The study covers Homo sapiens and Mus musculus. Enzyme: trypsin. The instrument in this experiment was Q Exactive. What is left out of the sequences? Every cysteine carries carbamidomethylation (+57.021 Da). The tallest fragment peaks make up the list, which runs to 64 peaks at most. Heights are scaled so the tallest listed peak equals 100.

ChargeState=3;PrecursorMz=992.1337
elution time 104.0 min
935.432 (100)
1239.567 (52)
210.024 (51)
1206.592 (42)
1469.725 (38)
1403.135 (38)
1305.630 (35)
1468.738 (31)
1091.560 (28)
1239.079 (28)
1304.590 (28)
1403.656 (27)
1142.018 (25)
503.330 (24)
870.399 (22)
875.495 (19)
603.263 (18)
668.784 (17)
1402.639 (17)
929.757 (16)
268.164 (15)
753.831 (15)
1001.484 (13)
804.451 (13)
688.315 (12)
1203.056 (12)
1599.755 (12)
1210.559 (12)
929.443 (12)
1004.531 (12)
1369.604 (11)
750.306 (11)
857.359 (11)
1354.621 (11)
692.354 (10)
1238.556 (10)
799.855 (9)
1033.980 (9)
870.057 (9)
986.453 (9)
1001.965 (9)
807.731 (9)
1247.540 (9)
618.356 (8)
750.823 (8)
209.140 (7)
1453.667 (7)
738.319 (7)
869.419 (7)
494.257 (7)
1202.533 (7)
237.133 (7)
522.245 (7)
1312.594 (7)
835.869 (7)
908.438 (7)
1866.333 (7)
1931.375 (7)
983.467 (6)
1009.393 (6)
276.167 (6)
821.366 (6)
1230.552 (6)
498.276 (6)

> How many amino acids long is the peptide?
Peptide length = 27 residues.

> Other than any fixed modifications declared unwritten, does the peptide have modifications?
Modifications to report: none.

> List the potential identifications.
GIPVMGHSEGICHMYVDSEASVDKVTR (99%)

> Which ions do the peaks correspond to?
- b3, 268.164
- y2, 276.167
- y9-NH3^2+, 494.257
- b5, 498.276
- y4, 503.330
- internal PVMGH, 522.245
- y5, 618.356
- b13^2+, 688.315
- b7, 692.354
- b14^2+, 753.831
- y7, 804.451
- y8, 875.495
- b9, 908.438
- y25^3+, 935.432
- precursor-NH3^3+, 986.453
- y9, 1004.531
- y18^2+, 1033.980
- y10, 1091.560
- y20^2+, 1142.018
- y11, 1206.592
- y21^2+, 1210.559
- y22-NH3^2+, 1230.552
- b12, 1238.556
- y22^2+, 1239.079
- y23^2+, 1304.590
- y25^2+, 1402.639
- y25^2+ M+1, 1403.135
- y13, 1468.738
- y14, 1599.755